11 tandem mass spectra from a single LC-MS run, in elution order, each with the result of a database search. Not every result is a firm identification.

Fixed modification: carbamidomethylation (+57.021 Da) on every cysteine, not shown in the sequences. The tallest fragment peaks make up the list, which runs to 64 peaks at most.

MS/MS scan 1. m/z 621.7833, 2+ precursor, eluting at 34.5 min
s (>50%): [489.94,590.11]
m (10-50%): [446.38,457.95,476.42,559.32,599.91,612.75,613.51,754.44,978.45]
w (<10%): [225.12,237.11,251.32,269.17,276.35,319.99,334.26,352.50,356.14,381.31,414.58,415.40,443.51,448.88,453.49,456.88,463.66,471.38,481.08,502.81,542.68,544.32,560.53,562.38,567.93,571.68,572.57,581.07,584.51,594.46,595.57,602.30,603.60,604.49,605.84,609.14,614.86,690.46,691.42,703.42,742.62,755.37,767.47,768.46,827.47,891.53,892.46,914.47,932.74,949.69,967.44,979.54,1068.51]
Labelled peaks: 237.11 is a2, 334.26 is b3-H2O, 446.38 is y7 2+, 471.38 is b4-H2O, 476.42 is y4, 489.94 is y8 2+, 602.30 is b5-H2O, 612.75 is p-H2O 2+, 754.44 is y6, 755.37 is y6 13C, 767.47 is b6, 768.46 is b6 13C, 891.53 is y7, 978.45 is y8, 979.54 is y8 13C
Possible identities:
1) TYSHMM(ox)SLTR 85%
2) TYSHM(ox)MSLTR 15%
These differ only in where the modification sits.
Chemical formula: C51H83N15O17S2
Intensity explained: 43%
Bond coverage: 4 of 9
Precursor neutral mass: 1241.552 Da

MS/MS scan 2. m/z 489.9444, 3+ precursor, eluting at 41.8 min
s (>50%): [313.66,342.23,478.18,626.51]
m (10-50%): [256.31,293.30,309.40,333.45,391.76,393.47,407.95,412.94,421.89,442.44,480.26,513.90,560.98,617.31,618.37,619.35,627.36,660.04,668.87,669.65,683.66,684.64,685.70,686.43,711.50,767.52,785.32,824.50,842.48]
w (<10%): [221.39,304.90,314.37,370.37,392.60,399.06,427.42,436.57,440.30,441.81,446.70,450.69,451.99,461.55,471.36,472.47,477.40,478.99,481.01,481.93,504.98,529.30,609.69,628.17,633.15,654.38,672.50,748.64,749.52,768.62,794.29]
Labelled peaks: 256.31 is y2-H2O, 342.23 is y7 2+, 391.76 is y8 2+, 393.47 is b8 2+, 412.94 is b9-H2O 2+, 421.89 is b9 2+, 442.44 is y4, 461.55 is b10-H2O 2+, 504.98 is b11-H2O 2+, 513.90 is b11 2+, 529.30 is y5, 626.51 is y6, 627.36 is y6 13C, 683.66 is y7, 684.64 is y7 13C, 686.43 is b7, 842.48 is b9
Possible identities:
1) ITAETGLVGPSPAVR 90%
Chemical formula: C64H110N18O21
Intensity explained: 37%
Bond coverage: 5 of 14
Precursor neutral mass: 1466.811 Da

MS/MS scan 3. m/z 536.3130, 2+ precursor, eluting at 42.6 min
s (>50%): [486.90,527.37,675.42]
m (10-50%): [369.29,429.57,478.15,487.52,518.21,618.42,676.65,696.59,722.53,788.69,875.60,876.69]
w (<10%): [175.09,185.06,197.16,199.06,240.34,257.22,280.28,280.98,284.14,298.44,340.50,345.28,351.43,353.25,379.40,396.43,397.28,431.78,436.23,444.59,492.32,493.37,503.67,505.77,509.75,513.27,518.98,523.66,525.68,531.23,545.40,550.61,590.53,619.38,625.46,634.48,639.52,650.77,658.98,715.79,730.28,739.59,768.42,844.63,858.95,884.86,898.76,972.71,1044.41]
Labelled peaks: 175.09 is y1, 197.16 is b2, 284.14 is b3, 345.28 is y3, 369.29 is a4, 379.40 is b4-H2O, 429.57 is y9-H2O 2+, 436.23 is b5-H2O, 486.90 is y10 2+, 527.37 is p-H2O 2+, 531.23 is y5, 618.42 is y6, 619.38 is y6 13C, 675.42 is y7, 788.69 is y8, 875.60 is y9, 876.69 is y9 13C, 972.71 is y10
Possible identities:
1) VPSIGSSVAVR 99%
Chemical formula: C46H82N14O15
Intensity explained: 59%
Bond coverage: 8 of 10
Precursor neutral mass: 1070.611 Da

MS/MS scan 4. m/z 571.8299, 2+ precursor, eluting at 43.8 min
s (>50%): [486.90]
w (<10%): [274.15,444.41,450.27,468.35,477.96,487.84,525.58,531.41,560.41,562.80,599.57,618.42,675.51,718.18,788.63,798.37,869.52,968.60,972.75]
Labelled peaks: 274.15 is y2, 444.41 is y4, 450.27 is b5-H2O, 468.35 is b5, 477.96 is y10-H2O 2+, 486.90 is y10 2+, 525.58 is b6, 531.41 is y5, 562.80 is p-H2O 2+, 675.51 is y7, 869.52 is b10, 968.60 is b11, 972.75 is y10
Possible identities:
1) AVPSIGSSVAVR 99%
Chemical formula: C49H87N15O16
Intensity explained: 94%
Bond coverage: 7 of 11
Precursor neutral mass: 1141.645 Da

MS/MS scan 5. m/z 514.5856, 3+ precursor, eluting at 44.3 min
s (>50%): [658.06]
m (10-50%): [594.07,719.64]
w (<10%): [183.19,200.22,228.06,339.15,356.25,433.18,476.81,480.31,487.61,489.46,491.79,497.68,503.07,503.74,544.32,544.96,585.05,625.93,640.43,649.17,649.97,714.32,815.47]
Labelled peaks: 200.22 is a2, 228.06 is b2, 356.25 is b3, 476.81 is y12 3+, 503.74 is b9-H2O 2+, 544.32 is y9 2+, 594.07 is y10 2+, 649.17 is y11-H2O 2+ or y11-NH3 2+, 658.06 is y11 2+, 714.32 is y12 2+
Possible identities:
1) NLQVASFTYSHM(ox)K 85%
Chemical formula: C68H104N18O21S
Intensity explained: 69%
Bond coverage: 4 of 12
Precursor neutral mass: 1540.735 Da

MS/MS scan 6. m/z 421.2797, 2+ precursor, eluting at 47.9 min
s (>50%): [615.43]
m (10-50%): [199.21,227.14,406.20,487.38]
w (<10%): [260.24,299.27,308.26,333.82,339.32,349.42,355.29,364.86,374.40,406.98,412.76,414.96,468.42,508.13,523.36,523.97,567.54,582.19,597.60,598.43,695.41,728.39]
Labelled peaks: 199.21 is a2, 227.14 is b2, 260.24 is y2, 308.26 is y5 2+, 355.29 is b3, 364.86 is y6 2+, 374.40 is y3, 468.42 is b4, 487.38 is y4, 598.43 is y5-NH3, 615.43 is y5, 728.39 is y6
Possible identities:
1) ILQLNIK 99%
Chemical formula: C39H72N10O10
Intensity explained: 72%
Bond coverage: 5 of 6
Precursor neutral mass: 840.545 Da

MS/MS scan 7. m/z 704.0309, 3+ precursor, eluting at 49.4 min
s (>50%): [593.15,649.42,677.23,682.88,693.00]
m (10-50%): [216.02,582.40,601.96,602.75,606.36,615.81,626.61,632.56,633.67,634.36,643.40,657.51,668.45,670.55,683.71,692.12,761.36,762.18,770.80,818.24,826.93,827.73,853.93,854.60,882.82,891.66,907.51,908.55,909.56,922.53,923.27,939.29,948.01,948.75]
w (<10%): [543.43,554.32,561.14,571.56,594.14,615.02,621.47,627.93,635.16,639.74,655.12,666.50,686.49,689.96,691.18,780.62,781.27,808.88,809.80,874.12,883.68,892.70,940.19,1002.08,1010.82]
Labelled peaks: 216.02 is b2, 554.32 is b5-NH3, 582.40 is b10 2+, 601.96 is y10 2+, 632.56 is y16 3+, 649.42 is b17 3+, 657.51 is y11-H2O 2+, 666.50 is y11 2+, 670.55 is y17 3+, 761.36 is b7-H2O or y13-H2O 2+, 770.80 is y13 2+, 780.62 is b14 2+, 826.93 is y14 2+, 853.93 is b15 2+, 891.66 is y15 2+, 908.55 is b8, 909.56 is b8 13C, 922.53 is b16 2+, 948.01 is y16 2+
Possible identities:
1) TNIELHAEVRPSIVM(ox)HTF 95%
Chemical formula: C93H148N26O28S
Intensity explained: 35%
Bond coverage: 12 of 17
Precursor neutral mass: 2109.071 Da

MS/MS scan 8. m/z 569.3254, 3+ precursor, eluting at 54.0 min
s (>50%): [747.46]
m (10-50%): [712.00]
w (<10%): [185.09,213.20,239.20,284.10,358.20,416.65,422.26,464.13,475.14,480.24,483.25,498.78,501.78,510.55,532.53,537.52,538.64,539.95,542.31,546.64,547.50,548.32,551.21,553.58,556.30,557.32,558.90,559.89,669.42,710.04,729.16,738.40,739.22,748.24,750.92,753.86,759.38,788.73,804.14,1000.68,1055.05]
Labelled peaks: 185.09 is a2, 213.20 is b2, 284.10 is b3, 498.78 is y14 3+, 712.00 is y13 2+, 738.40 is y14-H2O 2+, 739.22 is b8, 747.46 is y14 2+, 804.14 is y15 2+
Possible identities:
1) VLAPTAVSETVLNVHR 90%
Chemical formula: C75H128N22O23
Intensity explained: 73%
Bond coverage: 4 of 15
Precursor neutral mass: 1704.954 Da

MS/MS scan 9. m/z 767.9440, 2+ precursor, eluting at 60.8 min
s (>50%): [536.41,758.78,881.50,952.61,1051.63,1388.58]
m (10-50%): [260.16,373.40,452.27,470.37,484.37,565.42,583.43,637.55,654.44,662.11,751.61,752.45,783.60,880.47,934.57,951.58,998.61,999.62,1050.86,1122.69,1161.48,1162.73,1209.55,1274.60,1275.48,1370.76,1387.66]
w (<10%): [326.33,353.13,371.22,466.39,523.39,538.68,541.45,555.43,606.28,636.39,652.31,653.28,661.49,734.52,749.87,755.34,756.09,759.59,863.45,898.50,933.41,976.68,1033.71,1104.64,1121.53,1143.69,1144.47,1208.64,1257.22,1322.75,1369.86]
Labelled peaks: 260.16 is y2, 326.33 is b3, 373.40 is y3, 466.39 is b5-H2O, 484.37 is b5, 536.41 is y4, 555.43 is a6, 565.42 is b6-H2O, 583.43 is b6, 636.39 is b7-H2O, 637.55 is y5, 654.44 is b7, 662.11 is y12 2+, 734.52 is y6-H2O, 752.45 is y6, 758.78 is p-H2O 2+, 783.60 is b8, 863.45 is y7-H2O, 880.47 is b9-H2O, 881.50 is y7, 898.50 is b9, 934.57 is y8-H2O, 952.61 is y8, 999.62 is b10, 1033.71 is y9-H2O, 1051.63 is y9, 1104.64 is y10-H2O, 1122.69 is y10, 1162.73 is b11, 1209.55 is y11, 1322.75 is y12, 1370.76 is b13-H2O
Possible identities:
1) VLISAVAEN(deam)TYLLK 50%
2) VIISAVAEN(deam)TYLLK 50%
The sequence fits with Ile and with Leu.
Precursor neutral mass: 1533.873 Da

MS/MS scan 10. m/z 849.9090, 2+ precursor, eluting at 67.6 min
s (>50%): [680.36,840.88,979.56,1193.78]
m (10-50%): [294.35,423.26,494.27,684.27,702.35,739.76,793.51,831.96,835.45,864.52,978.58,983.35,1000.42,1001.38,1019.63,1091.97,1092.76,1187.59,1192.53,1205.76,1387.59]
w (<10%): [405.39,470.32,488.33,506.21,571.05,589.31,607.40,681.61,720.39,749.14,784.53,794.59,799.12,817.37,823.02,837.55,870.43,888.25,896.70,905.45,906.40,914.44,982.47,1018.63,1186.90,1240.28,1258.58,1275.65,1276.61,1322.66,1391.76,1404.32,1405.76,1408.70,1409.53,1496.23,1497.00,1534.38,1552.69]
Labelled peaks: 294.35 is y2, 405.39 is y3-H2O, 423.26 is y3, 488.33 is b5-H2O, 494.27 is y4, 506.21 is b5, 589.31 is b6-H2O, 607.40 is b6, 680.36 is y5, 702.35 is b7-H2O, 720.39 is b7, 749.14 is y13 2+, 784.53 is y14 2+, 793.51 is y6, 794.59 is y6 13C, 817.37 is b8-H2O, 835.45 is b8, 840.88 is p-H2O 2+, 864.52 is y7, 906.40 is b9, 979.56 is y8, 1001.38 is b10-H2O, 1019.63 is b10, 1092.76 is y9, 1187.59 is b11-H2O, 1193.78 is y10, 1205.76 is b11, 1258.58 is b12-H2O, 1276.61 is b12, 1322.66 is y11, 1387.59 is b13-H2O, 1391.76 is y12-H2O, 1405.76 is b13, 1497.00 is y13, 1552.69 is b14
Possible identities:
1) MASSETIN(deam)AIWAEFK 99%
Chemical formula: C76H115N17O25S
Intensity explained: 74%
Bond coverage: 13 of 14
Precursor neutral mass: 1697.803 Da

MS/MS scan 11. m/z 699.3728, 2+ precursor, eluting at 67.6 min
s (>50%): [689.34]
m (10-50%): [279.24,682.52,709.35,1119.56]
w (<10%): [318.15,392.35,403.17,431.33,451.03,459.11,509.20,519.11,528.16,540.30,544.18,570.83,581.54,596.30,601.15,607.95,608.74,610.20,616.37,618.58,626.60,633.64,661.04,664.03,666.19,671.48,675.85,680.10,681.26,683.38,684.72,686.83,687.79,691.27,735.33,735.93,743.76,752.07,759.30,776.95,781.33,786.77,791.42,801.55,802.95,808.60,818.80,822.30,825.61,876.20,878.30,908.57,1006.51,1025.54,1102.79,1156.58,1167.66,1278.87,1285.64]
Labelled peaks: 279.24 is y2, 392.35 is y3, 671.48 is b6-H2O, 689.34 is b6, 709.35 is y6, 1006.51 is b9, 1119.56 is b10
Possible identities:
1) IVSEFIPGYIPY 85%
Chemical formula: C70H100N12O18
Intensity explained: 54%
Bond coverage: 3 of 11
Precursor neutral mass: 1396.731 Da

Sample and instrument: Sample species: Oncorhynchus mykiss. Sample details: material: egg; extract: 1% SDS lysate, in-gel trypsin digest. The proteins underwent trypsin digestion. Instrument used: LTQ Orbitrap Elite. Fragmentation used: CID. Fragment m/z values are accurate only to about 0.5.